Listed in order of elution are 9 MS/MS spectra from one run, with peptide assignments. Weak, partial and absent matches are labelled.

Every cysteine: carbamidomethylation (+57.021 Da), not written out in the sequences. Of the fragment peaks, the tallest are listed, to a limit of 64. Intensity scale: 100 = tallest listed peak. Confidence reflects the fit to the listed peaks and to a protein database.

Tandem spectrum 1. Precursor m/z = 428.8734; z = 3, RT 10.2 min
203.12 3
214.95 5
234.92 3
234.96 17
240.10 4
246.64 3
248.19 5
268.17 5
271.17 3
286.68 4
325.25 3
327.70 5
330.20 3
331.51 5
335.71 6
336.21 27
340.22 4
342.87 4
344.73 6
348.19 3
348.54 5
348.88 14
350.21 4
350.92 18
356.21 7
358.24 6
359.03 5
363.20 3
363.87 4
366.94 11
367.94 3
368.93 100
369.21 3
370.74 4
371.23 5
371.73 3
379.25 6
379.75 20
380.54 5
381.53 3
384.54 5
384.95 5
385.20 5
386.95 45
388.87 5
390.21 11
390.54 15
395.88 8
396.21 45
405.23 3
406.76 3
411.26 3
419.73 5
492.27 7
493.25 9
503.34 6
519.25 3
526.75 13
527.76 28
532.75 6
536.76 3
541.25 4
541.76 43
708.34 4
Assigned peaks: {"268.17": "y2 +SR[Label:13C(6)]", "405.23": "y3 +H", "203.12": "y3++", "492.27": "y4 +S", "246.64": "y4++", "708.34": "y6 +SE", "493.25": "y8++ +R[Label:13C(6)]D", "527.76": "y9-H3PO4++", "348.19": "b6-H3PO4++", "396.21": "p-H3PO4+++"}
Call: K[Label:2H(4)]S[Phospho]R[Label:13C(6)]DSESHSR[Label:13C(6)] (65%); something else (35%)

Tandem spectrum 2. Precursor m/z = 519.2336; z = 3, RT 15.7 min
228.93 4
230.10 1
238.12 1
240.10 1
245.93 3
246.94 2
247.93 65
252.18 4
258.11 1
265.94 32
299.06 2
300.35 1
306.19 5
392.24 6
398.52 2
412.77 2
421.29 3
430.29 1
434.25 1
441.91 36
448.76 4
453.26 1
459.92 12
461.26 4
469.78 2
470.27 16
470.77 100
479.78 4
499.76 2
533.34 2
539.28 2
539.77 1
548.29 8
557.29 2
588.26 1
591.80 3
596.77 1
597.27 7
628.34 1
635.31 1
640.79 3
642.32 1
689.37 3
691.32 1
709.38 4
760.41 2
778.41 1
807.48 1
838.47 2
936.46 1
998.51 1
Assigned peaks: {"392.24": "y3 +PNR[Label:13C(6)]", "936.46": "y8", "597.27": "y10++ +PC", "640.79": "y11++ +S", "691.32": "y12++ +T", "461.26": "y4-H3PO4", "838.47": "y8-H3PO4", "998.51": "y9-H3PO4", "499.76": "y9-H3PO4++", "548.29": "y10-H3PO4++", "588.26": "y10-H2O++", "591.80": "y11-H3PO4++", "642.32": "y12-H3PO4++", "258.11": "b3-H2O"}
Call: SSTSPCGTSK[Label:2H(4)]S[Phospho]PNR[Label:13C(6)] (70%); SSTSPCGTS[Phospho]K[Label:2H(4)]SPNR[Label:13C(6)] (15%); SSTSPCGT[Phospho]SK[Label:2H(4)]SPNR[Label:13C(6)] (5%)
Same sequence; the site is what is uncertain.
Species: Homo sapiens

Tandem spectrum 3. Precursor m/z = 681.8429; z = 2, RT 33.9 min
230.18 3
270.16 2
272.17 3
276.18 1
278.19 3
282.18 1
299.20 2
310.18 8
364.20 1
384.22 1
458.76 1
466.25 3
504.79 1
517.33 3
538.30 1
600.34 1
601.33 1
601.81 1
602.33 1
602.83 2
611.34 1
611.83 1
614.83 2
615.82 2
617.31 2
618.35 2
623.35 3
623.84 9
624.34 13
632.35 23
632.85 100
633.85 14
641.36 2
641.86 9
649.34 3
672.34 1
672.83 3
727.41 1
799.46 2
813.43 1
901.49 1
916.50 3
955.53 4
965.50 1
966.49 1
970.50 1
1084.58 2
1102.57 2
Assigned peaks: {"310.18": "y2 +ER[Label:13C(6)]", "538.30": "y4 +VE", "799.46": "y6 +K[Label:2H(4)]E", "649.34": "y5-H2O", "1102.57": "y9-H3PO4", "466.25": "b4-H3PO4", "727.41": "b6-H3PO4", "364.20": "b6-H3PO4++", "955.53": "b8-H3PO4", "1084.58": "b9-H3PO4", "632.85": "p-H3PO4++", "672.83": "p-H2O++"}
Call: R[Label:13C(6)]SFS[Phospho]K[Label:2H(4)]EVEER[Label:13C(6)] (60%); R[Label:13C(6)]S[Phospho]FSK[Label:2H(4)]EVEER[Label:13C(6)] (30%)
Same sequence; the site is what is uncertain.
Species: Homo sapiens

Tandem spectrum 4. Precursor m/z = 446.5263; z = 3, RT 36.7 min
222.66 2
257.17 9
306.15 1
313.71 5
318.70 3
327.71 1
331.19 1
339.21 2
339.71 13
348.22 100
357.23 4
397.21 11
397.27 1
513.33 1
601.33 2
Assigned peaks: no ion series assigned
Call: none found

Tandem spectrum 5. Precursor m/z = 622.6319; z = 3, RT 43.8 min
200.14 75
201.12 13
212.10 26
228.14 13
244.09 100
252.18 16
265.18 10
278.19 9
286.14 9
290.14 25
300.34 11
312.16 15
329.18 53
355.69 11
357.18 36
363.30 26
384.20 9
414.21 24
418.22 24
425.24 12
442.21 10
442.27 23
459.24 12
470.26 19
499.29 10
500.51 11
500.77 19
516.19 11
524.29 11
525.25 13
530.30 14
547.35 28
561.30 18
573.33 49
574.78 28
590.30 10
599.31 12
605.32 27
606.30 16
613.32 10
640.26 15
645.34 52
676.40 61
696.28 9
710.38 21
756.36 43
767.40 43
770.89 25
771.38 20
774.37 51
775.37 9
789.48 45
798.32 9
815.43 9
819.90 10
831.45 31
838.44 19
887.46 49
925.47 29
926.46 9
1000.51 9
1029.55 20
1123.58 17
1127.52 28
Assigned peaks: {"265.18": "y2 +NK[Label:2H(4)]", "499.29": "y4 +SF", "613.32": "y5 +N", "710.38": "y6 +P", "355.69": "y6++", "767.40": "y7 +G", "384.20": "y7++", "838.44": "y8 +A", "925.47": "y9 +S", "1123.58": "y11 +PT", "228.14": "b2 +NI", "770.89": "y15-H3PO4++", "645.34": "b6-H3PO4", "200.14": "a2", "286.14": "PTS internal", "357.18": "PTSA internal", "516.19": "GR[Label:13C(6)]DT[Phospho] internal"}
Call: NIGR[Label:13C(6)]DT[Phospho]PTSAGPNSFNK[Label:2H(4)] (98%)
Formula: C68[13C]6H115[2H]4N24O30P | Mass error: +1.3 ppm | Species: Homo sapiens

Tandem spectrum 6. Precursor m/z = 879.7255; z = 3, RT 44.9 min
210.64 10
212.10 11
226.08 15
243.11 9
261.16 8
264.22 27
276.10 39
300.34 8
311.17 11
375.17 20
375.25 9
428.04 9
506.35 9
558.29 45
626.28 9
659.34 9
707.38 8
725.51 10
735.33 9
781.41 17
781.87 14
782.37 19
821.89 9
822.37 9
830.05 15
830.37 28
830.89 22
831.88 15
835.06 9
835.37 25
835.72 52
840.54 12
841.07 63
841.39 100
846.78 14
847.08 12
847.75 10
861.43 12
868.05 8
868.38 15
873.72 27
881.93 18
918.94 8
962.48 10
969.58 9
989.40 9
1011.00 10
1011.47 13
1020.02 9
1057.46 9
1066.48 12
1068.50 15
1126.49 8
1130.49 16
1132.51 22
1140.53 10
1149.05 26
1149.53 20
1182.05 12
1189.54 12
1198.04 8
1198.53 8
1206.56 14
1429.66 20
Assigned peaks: {"264.22": "y2 +LK[Label:2H(4)]", "506.35": "y4 +IE", "725.51": "y6 +SK[Label:2H(4)]", "840.54": "y7 +D", "969.58": "y8 +E", "1011.47": "y16++", "1198.04": "y20++", "243.11": "b2 +QN", "375.25": "y3-H2O", "962.48": "y16-H3PO4++", "1020.02": "y17-H3PO4++", "1149.05": "y20-H3PO4++", "1189.54": "y20-NH3++", "226.08": "b2-NH3", "847.08": "p-H3PO4+++", "873.72": "p-H2O+++"}
Call: QNGSNDSDR[Label:13C(6)]YS[Phospho]DNEEDSK[Label:2H(4)]IELK[Label:2H(4)] (50%); QNGSNDS[Phospho]DR[Label:13C(6)]YSDNEEDSK[Label:2H(4)]IELK[Label:2H(4)] (40%)
Same sequence; the site is what is uncertain.
Species: Homo sapiens

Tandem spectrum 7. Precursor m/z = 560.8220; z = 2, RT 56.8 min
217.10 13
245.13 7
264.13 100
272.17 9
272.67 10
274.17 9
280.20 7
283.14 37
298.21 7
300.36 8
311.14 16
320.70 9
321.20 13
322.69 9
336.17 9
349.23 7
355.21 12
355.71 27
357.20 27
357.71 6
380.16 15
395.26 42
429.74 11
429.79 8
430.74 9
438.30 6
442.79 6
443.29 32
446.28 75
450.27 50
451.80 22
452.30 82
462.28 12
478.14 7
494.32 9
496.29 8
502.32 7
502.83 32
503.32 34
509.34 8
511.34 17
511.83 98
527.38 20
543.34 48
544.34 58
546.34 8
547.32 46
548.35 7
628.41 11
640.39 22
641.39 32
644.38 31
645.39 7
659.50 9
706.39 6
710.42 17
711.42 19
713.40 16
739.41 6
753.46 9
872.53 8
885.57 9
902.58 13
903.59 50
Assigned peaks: {"298.21": "y2 +FK[Label:2H(4)]", "395.26": "y3 +P", "527.38": "y4 +K[Label:2H(4)]", "659.50": "y5 +K[Label:2H(4)]", "280.20": "y2-H2O", "438.30": "y7-H3PO4++", "217.10": "b2-H3PO4", "496.29": "b4-H3PO4", "628.41": "b5-H3PO4", "872.53": "b7-H3PO4", "511.83": "p-H3PO4++"}
Call: FS[Phospho]FK[Label:2H(4)]K[Label:2H(4)]PFK[Label:2H(4)] (98%)
Formula: C53H66[2H]12N11O13P | Mass error: +2.1 ppm | Species: Homo sapiens

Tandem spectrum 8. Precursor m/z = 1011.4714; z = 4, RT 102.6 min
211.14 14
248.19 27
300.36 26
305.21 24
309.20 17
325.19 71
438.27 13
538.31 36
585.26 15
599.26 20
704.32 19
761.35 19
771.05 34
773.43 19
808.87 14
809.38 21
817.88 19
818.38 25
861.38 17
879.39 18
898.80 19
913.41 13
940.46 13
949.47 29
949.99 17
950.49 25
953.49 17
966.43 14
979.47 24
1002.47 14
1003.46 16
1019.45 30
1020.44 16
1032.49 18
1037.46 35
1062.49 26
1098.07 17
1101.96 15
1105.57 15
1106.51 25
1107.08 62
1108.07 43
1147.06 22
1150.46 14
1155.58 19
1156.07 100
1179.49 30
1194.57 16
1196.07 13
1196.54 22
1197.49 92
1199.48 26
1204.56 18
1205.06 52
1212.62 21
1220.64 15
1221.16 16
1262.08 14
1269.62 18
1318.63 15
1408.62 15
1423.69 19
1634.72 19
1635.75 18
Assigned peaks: {"248.19": "y2 +PK[Label:2H(4)]", "773.43": "y6", "1205.06": "y20++", "1318.63": "y22++ +NL", "1423.69": "y24++ +PL", "949.47": "y24+++", "879.39": "b8", "966.43": "b9 +S", "1037.46": "b10 +A", "1197.49": "b11 +C", "599.26": "b11++", "704.32": "b13++ +PL", "761.35": "b14++ +N", "1634.72": "b15 +L", "817.88": "b15++", "913.41": "y15-NH3++", "1156.07": "y20-H3PO4++", "1196.07": "y20-H2O++", "1196.54": "y20-NH3++", "1212.62": "y21-H3PO4++", "1269.62": "y22-H3PO4++", "861.38": "b8-H2O", "1019.45": "b10-H2O", "1179.49": "b11-H2O", "808.87": "b15-H2O++", "211.14": "PL internal", "325.19": "PLN internal", "438.27": "PLNL internal", "818.38": "b15++ 13C"}
Call: EGPTDHLESACPLNLPLQNNHTAADMYLS[Phospho]PVR[Label:13C(6)]S[Phospho]PK[Label:2H(4)] (70%); EGPTDHLESACPLNLPLQNNHTAADMY[Phospho]LSPVR[Label:13C(6)]S[Phospho]PK[Label:2H(4)] (10%); EGPTDHLESACPLNLPLQNNHT[Phospho]AADMYLSPVR[Label:13C(6)]S[Phospho]PK[Label:2H(4)] (5%)
Same sequence; the site is what is uncertain.
Species: Homo sapiens

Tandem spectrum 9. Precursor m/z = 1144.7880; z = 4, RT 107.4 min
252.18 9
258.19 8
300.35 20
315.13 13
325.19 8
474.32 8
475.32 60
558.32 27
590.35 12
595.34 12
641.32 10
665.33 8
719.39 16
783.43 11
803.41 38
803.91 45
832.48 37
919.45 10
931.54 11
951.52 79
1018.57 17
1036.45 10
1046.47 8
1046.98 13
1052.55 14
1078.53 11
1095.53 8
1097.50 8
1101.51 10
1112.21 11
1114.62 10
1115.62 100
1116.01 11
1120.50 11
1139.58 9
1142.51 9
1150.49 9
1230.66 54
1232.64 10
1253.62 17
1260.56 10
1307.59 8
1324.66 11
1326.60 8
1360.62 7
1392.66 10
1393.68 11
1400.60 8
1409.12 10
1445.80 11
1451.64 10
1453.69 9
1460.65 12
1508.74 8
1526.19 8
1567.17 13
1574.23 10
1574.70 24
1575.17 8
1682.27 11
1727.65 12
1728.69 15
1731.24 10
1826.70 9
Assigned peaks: {"475.32": "y4", "590.35": "y5 +D", "719.39": "y6 +E", "832.48": "y7 +L", "931.54": "y8 +V", "1018.57": "y9 +S", "1115.62": "y10 +P", "558.32": "y10++", "1230.66": "y11 +D", "315.13": "b3 +GQE", "1260.56": "b11", "1392.66": "b12 +K[Label:2H(4)]", "1409.12": "b25++", "1731.24": "b30++", "1400.60": "b25-NH3++", "1682.27": "b30-H3PO4++", "325.19": "PNL internal"}
Call: GQEPNDTNQYLK[Label:2H(4)]PPSR[Label:13C(6)]PS[Phospho]PDSSESDWETLDPSVLEDPNLK[Label:2H(4)] (50%); GQEPNDTNQYLK[Label:2H(4)]PPS[Phospho]R[Label:13C(6)]PSPDSSESDWETLDPSVLEDPNLK[Label:2H(4)] (10%); GQEPNDTNQYLK[Label:2H(4)]PPSR[Label:13C(6)]PSPDS[Phospho]SESDWETLDPSVLEDPNLK[Label:2H(4)] (10%); GQEPNDTNQYLK[Label:2H(4)]PPSR[Label:13C(6)]PSPDSS[Phospho]ESDWETLDPSVLEDPNLK[Label:2H(4)] (10%); something else (20%)
Same sequence; the site is what is uncertain.

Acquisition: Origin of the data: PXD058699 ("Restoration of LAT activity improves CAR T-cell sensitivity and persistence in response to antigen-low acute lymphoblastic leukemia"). The sample is from Homo sapiens. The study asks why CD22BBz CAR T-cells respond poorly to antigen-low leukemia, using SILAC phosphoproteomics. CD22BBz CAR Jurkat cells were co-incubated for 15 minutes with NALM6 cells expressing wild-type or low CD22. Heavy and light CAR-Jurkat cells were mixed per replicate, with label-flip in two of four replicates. Experimental condition: strain: Jurkat (CD22BBz CAR clone) co-incubated with NALM6; material: cells; time: 15 min co-incubation; extract: phosphopeptides (TiO2 and Fe-NTA enrichment); fraction: high pH fraction 11. Peptides were generated by digestion with trypsin. Peptides were fragmented with HCD and the spectra were recorded on Q Exactive HF-X.